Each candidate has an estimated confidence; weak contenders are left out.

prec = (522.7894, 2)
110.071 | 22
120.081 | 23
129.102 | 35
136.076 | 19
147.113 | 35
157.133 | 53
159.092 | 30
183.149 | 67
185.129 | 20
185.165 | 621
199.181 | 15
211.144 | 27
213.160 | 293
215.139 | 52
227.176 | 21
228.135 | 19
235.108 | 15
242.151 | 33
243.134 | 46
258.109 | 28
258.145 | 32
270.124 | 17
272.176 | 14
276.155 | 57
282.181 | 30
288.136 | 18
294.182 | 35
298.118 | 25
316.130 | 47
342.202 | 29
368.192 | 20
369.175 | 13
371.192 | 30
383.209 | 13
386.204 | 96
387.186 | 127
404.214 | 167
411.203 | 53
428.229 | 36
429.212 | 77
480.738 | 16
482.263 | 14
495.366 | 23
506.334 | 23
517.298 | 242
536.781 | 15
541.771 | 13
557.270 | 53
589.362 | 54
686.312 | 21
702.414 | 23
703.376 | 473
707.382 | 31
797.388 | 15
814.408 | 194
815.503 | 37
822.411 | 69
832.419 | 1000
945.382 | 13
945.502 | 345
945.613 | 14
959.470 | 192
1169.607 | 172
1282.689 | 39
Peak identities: 147.113 = y1, 276.155 = y2, 404.214 = y3, 517.298 = y4, 703.376 = y5, 832.419 = y6, 945.502 = y7, 213.160 = b2, 342.202 = b3, 129.102 = y1-H2O, 258.145 = y2-H2O, 386.204 = y3-H2O, 387.186 = y3-NH3, 814.408 = y6-H2O, 185.165 = a2, 215.139 = LE-CO internal, 242.151 = LQ internal, 243.134 = LE internal, 258.109 = QE internal, 288.136 = EW-CO internal, 298.118 = EW-H2O internal, 316.130 = EW internal, 371.192 = LQE internal, 411.203 = LEW-H2O internal, 428.229 = WLQ internal, 429.212 = LEW internal, 557.270 = EWLQ internal, 159.092 = imm W
Ranking:
1. VLEWLQEK, probability 99%
Modified residues: none
Molecular formula: C49H77N11O14
Precursor mass error: -0.9 ppm
Explained intensity: 78%
Bond coverage: 7 of 7
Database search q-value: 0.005
Measured neutral mass: 1043.564 Da

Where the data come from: The protease used was trypsin. Measurements were performed with Orbitrap Exploris 480 as the instrument.